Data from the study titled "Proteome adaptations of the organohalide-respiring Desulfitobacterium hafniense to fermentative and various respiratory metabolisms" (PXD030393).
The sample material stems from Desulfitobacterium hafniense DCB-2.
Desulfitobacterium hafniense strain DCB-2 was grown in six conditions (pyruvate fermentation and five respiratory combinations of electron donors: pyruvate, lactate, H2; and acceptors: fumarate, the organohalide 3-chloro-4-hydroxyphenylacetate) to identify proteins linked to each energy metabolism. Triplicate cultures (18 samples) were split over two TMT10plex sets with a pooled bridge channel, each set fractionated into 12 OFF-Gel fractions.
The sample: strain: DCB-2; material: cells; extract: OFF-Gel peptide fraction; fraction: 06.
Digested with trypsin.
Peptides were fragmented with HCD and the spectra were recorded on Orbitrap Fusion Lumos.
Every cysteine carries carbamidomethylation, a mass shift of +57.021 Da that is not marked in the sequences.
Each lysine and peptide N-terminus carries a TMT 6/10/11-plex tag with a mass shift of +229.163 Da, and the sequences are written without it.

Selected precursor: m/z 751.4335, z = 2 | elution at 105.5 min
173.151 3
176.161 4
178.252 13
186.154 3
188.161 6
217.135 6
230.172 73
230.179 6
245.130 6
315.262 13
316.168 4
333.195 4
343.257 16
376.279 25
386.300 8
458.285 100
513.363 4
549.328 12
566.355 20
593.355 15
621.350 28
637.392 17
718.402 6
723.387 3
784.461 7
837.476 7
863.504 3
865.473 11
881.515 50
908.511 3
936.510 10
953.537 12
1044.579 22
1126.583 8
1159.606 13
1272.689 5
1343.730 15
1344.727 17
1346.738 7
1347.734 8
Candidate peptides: {"LDYPFAW(kyn)K": "90%"}
Modifications: oxidation to kynurenine on W7
Chemical formula: C68[13C]8H110N12[15N]2O17
Calculated monoisotopic mass: 1500.8382 Da
Mass error: +9.4 ppm
Intensity explained: 80%
Bond coverage: 7 of 7
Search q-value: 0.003
Source protein: 2-succinyl-5-enolpyruvyl-6-hydroxy-3-cyclohexene-1-carboxylate synthase (menD, B8FTY8)
Residues: 185-192
Precursor neutral mass: 1500.852 Da
Assignments:
173.151 3 n/a
176.161 4 n/a
178.252 13 n/a
186.154 3 n/a
188.161 6 n/a
217.135 6 int. PF-CO
230.172 73 tag ion
230.179 6 n/a
245.130 6 int. PF
315.262 13 a1
316.168 4 int. PFA
333.195 4 n/a
343.257 16 b1
376.279 25 y1
386.300 8 n/a
458.285 100 b2
513.363 4 n/a
549.328 12 y2-NH3
566.355 20 y2
593.355 15 a3
621.350 28 b3
637.392 17 y3
718.402 6 b4
723.387 3 n/a
784.461 7 y4
837.476 7 a5
863.504 3 n/a
865.473 11 b5
881.515 50 y5
908.511 3 a6
936.510 10 b6
953.537 12 n/a
1044.579 22 y6
1126.583 8 b7
1159.606 13 y7
1272.689 5 n/a
1343.730 15 n/a
1344.727 17 n/a
1346.738 7 n/a
1347.734 8 n/a